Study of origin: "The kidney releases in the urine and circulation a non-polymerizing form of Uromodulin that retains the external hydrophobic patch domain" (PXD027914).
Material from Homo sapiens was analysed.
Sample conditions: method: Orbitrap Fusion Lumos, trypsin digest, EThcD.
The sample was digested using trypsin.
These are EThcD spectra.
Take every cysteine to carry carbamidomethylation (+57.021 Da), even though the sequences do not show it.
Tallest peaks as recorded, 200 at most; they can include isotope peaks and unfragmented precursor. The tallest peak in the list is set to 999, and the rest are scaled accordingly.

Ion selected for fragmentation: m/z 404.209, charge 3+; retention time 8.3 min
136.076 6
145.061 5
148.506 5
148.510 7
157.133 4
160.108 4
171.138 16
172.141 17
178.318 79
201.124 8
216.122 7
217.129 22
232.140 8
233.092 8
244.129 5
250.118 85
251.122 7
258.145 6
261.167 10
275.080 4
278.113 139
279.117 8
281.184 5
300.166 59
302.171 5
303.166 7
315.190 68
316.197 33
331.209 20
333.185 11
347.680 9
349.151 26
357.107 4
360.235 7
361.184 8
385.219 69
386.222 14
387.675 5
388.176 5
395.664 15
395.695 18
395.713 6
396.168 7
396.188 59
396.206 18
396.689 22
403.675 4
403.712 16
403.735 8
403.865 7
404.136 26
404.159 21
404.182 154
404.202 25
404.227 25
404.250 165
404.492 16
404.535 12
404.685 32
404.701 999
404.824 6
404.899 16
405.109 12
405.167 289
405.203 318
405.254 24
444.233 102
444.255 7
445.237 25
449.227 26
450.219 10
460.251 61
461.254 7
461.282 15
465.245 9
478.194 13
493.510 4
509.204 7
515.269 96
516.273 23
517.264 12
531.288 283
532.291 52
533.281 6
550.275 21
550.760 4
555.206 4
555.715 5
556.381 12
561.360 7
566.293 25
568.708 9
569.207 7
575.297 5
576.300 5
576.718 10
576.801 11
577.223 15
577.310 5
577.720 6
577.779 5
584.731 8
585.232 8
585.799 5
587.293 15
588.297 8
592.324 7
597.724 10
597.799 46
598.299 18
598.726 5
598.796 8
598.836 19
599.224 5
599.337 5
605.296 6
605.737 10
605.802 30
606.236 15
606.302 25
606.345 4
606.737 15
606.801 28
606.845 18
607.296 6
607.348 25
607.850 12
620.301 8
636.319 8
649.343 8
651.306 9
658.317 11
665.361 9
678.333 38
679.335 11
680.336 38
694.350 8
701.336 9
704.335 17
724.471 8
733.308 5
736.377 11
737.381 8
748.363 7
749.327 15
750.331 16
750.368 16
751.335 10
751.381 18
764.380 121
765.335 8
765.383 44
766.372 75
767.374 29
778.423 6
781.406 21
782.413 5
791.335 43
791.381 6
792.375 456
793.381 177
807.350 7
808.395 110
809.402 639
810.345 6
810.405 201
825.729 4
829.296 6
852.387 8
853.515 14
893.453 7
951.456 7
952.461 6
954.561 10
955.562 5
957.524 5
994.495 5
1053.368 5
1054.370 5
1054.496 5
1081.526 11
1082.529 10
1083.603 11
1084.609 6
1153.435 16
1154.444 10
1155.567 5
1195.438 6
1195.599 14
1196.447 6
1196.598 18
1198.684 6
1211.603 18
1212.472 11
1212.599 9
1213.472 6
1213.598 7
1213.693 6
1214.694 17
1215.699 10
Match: SRVTMSVDTSK
Chance of being right: 0.90
Modifications: none
Formula: C48H87N15O19S
Calculated mass: 1209.6023 Da
Observed mass: 1209.605 Da
Residues whose order the peaks leave open: S1-R2, S6-V7
Assigned peaks: 261.167 = c2, 360.235 = c3, 444.255 = b4, 450.219 = y4, 461.282 = c4, 575.297 = b5, 620.301 = z6, 636.319 = y6, 750.331 = y7-NH3, 751.335 = y7-NH3 M+1, 778.423 = c7, 852.387 = z8, 893.453 = c8, 951.456 = z9, 952.461 = z9+H, 994.495 = c9, 1081.526 = c10, 1082.529 = c10 M+1
Probably mixed in: NYAEVGR (2+, m/z 404.70): 232.140 = y2, 278.113 = b2, 331.209 = y3, 349.151 = b3, 460.251 = y4, 478.194 = b4, 531.288 = y5, 694.350 = y6